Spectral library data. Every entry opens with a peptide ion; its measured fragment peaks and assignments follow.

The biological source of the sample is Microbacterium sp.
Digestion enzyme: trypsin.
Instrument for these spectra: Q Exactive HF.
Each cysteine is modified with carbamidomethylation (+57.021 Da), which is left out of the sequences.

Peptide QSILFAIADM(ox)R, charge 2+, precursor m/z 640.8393
'101.072','656' a1
'102.056','247'
'110.072','670'
'120.081','639' F immonium
'129.103','718'
'136.076','216'
'171.077','168'
'175.120','456' y1
'185.165','189'
'187.073','176' AD internal
'198.088','700' b2-H2O
'213.185','275'
'216.098','999' b2
'232.140','149'
'233.165','177' LF-CO internal
'254.964','138'
'258.157','921' y2-CH4SO
'261.160','158' LF internal
'293.162','146'
'294.147','156'
'311.172','723' b3-H2O
'312.157','151' b3-NH3
'322.154','879' y2
'329.182','713' b3
'424.256','207' b4-H2O
'425.238','173' b4-NH3
'508.220','170' y4
'557.298','288'
'621.297','231'
'628.345','735' y6-CH4SO
'692.341','748' y6
'775.412','941' y7-CH4SO
'839.409','666' y7
'888.493','819' y8-CH4SO
'952.494','300' y8
'1001.577','243' y9-CH4SO
Match confidence: 99%

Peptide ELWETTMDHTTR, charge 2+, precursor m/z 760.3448
'110.072','14' H immonium
'129.103','12'
'130.065','57'
'132.081','43'
'141.066','16'
'141.102','19'
'159.092','999' W immonium
'170.061','40'
'175.119','90' y1
'185.092','11'
'187.087','74'
'197.129','43'
'199.072','11'
'212.104','38'
'213.193','14'
'215.139','319' a2
'216.102','52'
'225.101','16'
'225.124','46' b2-H2O
'229.128','13'
'242.149','19'
'243.134','70' b2
'253.098','13'
'276.167','49' y2
'288.134','37' WE-CO internal
'299.102','72'
'300.171','16' LW internal
'316.129','132' WE internal
'377.214','67' y3
'383.208','15'
'399.165','15' WET-H2O internal
'400.151','14'
'411.204','94' b3-H2O
'417.177','14' WET internal
'429.213','49' b3
'489.251','11'
'514.273','249' y4
'558.258','20' b4
'629.298','121' y5
'724.328','16'
'861.387','226' y7
'870.443','14'
'944.425','22' y8-H2O
'962.435','419' y8
'1060.530','14'
'1073.469','71' y9-H2O
'1091.477','296' y9
'1277.554','155' y10
'1331.618','21'
Match confidence: 99%

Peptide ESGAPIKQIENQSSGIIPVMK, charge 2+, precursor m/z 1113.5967
'169.133','28' PV-CO internal
'175.119','29'
'183.149','56'
'197.128','139' PV internal
'260.143','32' y2-H2O
'278.154','321' y2
'325.909','31'
'328.171','42' PVM internal
'339.197','31'
'339.241','114' PIK internal
'345.139','38' b4
'441.382','29'
'474.275','999' y4
'587.357','103' y5
'793.413','33' b8-H2O
'811.433','53' b8
'924.505','48' b9
'931.541','39' y9
'1053.548','33' b10
'1173.628','49' y11
'1198.633','40'
'1302.680','47' y12
'1401.799','39'
'1402.814','94'
'1408.795','46'
'1415.760','94' y13
'1526.760','53' b15
'1543.814','52' y14
'1621.836','36' b16-H2O
'1639.836','46' b16
'1671.889','39' y15
'1734.902','49' b17-H2O
'1752.905','243' b17
Match confidence: 99%